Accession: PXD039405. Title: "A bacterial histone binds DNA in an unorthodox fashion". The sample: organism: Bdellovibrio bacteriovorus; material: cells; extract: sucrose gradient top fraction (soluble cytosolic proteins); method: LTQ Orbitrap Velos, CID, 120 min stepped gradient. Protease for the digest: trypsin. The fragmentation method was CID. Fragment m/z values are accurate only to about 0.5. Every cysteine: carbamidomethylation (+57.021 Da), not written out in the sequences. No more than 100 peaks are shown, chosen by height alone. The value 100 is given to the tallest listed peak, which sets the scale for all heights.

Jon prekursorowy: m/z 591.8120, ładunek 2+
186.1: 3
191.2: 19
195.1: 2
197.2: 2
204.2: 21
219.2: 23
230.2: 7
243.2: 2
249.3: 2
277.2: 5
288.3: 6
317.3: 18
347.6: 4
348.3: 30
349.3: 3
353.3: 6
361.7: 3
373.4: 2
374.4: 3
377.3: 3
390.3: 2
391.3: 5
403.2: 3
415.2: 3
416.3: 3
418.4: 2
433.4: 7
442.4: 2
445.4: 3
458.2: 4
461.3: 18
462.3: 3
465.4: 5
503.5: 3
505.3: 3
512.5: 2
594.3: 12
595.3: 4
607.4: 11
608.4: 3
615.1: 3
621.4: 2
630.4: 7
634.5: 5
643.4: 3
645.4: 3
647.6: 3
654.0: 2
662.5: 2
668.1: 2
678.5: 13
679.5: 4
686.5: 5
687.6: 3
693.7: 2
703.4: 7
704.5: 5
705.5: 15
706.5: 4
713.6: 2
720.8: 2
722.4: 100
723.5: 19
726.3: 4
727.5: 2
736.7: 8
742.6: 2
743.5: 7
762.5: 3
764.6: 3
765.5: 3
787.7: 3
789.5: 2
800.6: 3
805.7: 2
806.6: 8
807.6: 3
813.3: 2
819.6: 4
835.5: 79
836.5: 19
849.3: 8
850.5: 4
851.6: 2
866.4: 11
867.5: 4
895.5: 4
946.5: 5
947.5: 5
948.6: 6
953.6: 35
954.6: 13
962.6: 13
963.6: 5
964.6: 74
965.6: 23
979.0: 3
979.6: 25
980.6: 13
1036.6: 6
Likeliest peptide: AFEIQNYIGK (very high)
Formula: C55H83N13O16; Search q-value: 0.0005; Protein: Ribosome-binding factor A (rbfA, Q6MMS5); Residues: 75-84; Neutral mass: 1181.609 Da; Residues the ladder does not order: A1-F2
Matched peaks: 722.4 y(6) | 835.5 y(7) | 964.6 y(8) | 348.3 b(3) | 979.6 b(8) | 965.6 y(8) iso1 | 219.2 b(2) | 204.2 y(2) | 836.5 y(7) iso1 | 723.5 y(6) iso1 | 191.2 a(2) | 461.3 b(4) | 317.3 y(3) | 705.5 y(6)-NH3 | 980.6 b(8) iso1 | 962.6 b(8)-NH3 | 594.3 y(5) | 866.4 b(7) | 703.4 b(6) | 433.4 a(4) | 1036.6 b(9) | 947.5 y(8)-NH3 | 963.6 b(8)-NH3 iso1 | 946.5 y(8)-H2O | 706.5 y(6)-NH3 iso1 | 595.3 y(5) iso1 | 867.5 b(7) iso1 | 186.1 y(2)-H2O